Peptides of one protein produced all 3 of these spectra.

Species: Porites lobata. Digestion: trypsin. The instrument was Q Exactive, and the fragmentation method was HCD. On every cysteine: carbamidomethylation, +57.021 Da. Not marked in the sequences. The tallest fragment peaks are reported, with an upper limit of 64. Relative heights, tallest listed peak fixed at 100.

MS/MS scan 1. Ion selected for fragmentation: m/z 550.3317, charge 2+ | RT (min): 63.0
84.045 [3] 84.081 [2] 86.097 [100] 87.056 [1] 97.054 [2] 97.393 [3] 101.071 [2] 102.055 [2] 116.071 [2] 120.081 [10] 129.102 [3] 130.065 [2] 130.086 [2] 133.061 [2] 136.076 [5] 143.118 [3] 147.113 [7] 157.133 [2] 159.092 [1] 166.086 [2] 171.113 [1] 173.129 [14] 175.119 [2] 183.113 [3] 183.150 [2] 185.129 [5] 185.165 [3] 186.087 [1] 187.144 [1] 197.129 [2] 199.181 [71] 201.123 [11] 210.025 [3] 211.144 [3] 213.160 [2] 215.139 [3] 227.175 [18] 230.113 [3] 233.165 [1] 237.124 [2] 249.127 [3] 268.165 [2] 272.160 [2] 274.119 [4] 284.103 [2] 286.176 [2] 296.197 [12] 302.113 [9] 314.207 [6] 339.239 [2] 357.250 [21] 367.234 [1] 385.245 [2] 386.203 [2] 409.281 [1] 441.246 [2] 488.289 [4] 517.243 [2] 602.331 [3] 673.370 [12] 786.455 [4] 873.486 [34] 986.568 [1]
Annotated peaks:
  147.11 y_1+ +K
  357.25 y_3+ +PI
  488.29 y_4+ +M
  602.33 y_5+ +N
  673.37 y_6+ +A
  786.46 y_7+ +I
  873.49 y_8+ +S
  986.57 y_9+ +I
  227.18 b_2+ +LI
  314.21 b_3+ +S
  129.10 y_1-H2O+
  130.09 y_1-NH3+
  339.24 y_3-H2O+
  296.20 b_3-H2O+
  409.28 b_4-H2O+
  199.18 a_2+
  157.13 internal-IA-CO
  173.13 internal-IS-CO
  183.11 internal-IS-H2O
  183.15 internal-PI-CO
  185.13 internal-IA
  186.09 internal-AN
  201.12 internal-IS
  211.14 internal-PI
  272.16 internal-SIA
  385.25 internal-ISIA
  386.20 internal-SIAN
  84.08 imm. K-NH3
  86.10 imm. L/I
  87.06 imm. N
Candidate: LISIANMPIK
How sure: secure
Other candidates: none close

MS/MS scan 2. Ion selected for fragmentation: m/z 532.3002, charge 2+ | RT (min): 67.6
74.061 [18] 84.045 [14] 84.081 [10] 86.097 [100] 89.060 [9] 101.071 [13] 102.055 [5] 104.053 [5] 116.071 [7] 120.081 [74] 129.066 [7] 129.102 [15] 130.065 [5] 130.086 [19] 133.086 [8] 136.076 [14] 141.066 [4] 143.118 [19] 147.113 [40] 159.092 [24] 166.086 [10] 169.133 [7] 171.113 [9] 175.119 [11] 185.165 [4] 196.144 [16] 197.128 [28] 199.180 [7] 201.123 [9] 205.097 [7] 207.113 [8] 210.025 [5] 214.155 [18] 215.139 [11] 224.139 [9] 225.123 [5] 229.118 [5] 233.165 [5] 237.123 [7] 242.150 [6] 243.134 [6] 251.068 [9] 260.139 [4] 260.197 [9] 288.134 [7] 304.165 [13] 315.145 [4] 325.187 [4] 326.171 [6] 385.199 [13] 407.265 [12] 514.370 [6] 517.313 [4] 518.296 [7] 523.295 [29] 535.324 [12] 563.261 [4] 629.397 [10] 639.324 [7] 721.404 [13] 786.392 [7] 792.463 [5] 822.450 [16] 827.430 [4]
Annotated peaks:
  147.11 y_1+ +K
  260.20 y_2+ +I
  407.27 y_3+ +F
  535.32 y_4+ +Q
  721.40 y_5+ +W
  822.45 y_6+ +T
  242.15 b_2+ +QL
  129.10 y_1-H2O+
  130.09 y_1-NH3+
  517.31 y_4-H2O+
  518.30 y_4-NH3+
  224.14 b_2-H2O+
  225.12 b_2-NH3+
  325.19 b_3-H2O+
  326.17 b_3-NH3+
  639.32 b_5-H2O+
  786.39 b_6-H2O+
  101.07 a_1+
  214.16 a_2+
  523.30 precursor-H2O++
  197.13 internal-LT-H2O
  215.14 internal-LT
  260.14 internal-TW-CO
  288.13 internal-TW
  315.15 internal-WQ
  563.26 internal-TWQF
  74.06 imm. T
  84.05 imm. Q-NH3
  84.08 imm. K-NH3
  86.10 imm. L/I
  120.08 imm. F
  159.09 imm. W
Candidate: QLTWQFIK
How sure: secure
Other candidates: none close

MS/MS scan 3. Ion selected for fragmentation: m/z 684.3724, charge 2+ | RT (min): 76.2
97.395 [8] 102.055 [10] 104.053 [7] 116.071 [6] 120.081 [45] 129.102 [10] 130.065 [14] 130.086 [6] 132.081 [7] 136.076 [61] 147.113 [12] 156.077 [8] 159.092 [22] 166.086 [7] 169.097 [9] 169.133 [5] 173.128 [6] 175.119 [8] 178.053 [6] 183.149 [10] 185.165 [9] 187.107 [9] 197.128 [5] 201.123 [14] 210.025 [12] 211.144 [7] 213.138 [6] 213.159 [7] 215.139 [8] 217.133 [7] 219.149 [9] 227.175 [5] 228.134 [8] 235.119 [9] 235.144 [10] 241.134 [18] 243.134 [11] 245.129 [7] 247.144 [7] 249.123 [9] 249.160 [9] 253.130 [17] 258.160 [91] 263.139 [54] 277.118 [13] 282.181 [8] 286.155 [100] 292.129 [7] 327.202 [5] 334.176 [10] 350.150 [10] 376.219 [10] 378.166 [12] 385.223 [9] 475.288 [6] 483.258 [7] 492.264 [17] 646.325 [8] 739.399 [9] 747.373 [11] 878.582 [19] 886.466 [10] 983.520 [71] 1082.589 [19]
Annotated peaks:
  147.11 y_1+ +K
  376.22 y_4+ +TGA
  475.29 y_5+ +V
  739.40 y_7+ +TY
  886.47 y_8+ +F
  983.52 y_9+ +P
  492.26 y_9++
  1082.59 y_10+ +V
  286.16 b_2+ +WV
  385.22 b_3+ +V
  129.10 y_1-H2O+
  130.09 y_1-NH3+
  201.12 y_2-NH3+
  483.26 y_9-H2O++
  258.16 a_2+
  169.13 internal-VP-CO
  197.13 internal-VP
  217.13 internal-PF-CO
  235.14 internal-YV-CO
  245.13 internal-PF
  249.12 internal-FT
  263.14 internal-YV
  120.08 imm. F
  136.08 imm. Y
  159.09 imm. W
Candidate: WVVPFTYVTGAK
How sure: secure
Other candidates: none close

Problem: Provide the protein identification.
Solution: Aminopeptidase (PLOB_00050109, A0ABN8Q0E9).

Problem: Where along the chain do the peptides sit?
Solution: LISIANMPIK (261-270), WVVPFTYVTGAK (596-607), QLTWQFIK (880-887).

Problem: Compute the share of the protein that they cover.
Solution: 30 of 980 residues, which is 3%.